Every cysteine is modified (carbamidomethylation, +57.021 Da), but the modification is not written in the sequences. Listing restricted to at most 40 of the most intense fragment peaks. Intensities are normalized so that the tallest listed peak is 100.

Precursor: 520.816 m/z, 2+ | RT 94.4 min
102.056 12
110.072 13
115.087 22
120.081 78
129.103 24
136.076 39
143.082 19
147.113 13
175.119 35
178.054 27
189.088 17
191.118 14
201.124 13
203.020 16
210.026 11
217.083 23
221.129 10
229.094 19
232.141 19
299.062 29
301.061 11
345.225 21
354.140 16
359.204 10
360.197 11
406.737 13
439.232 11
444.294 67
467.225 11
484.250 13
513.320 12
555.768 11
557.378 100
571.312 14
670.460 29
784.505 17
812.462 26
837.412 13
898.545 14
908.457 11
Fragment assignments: 175.119: y1, 232.141: y2, 345.225: y3, 444.294: y4, 557.378: y5, 670.460: y6, 784.505: y7, 898.545: y8, 143.082: b2, 484.250: b5, 354.140: b4-NH3, 467.225: b5-NH3, 115.087: a2, 229.094: NN internal
Candidate peptides: {"AANNLIVLGR": "99%"}
Calculated monoisotopic mass: 1039.6138 Da; Bonds covered: 8 of 9; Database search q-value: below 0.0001; Measured neutral mass: 1039.617 Da

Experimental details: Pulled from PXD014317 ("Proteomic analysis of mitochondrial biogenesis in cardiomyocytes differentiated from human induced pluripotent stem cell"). The study's record names Homo sapiens and Mus musculus. Conditions of this sample: material: iPSC-derived cardiomyocytes; time: day 39 of differentiation; extract: mitochondria-enriched protein extract. Digestion was done with trypsin. The instrument was Q Exactive.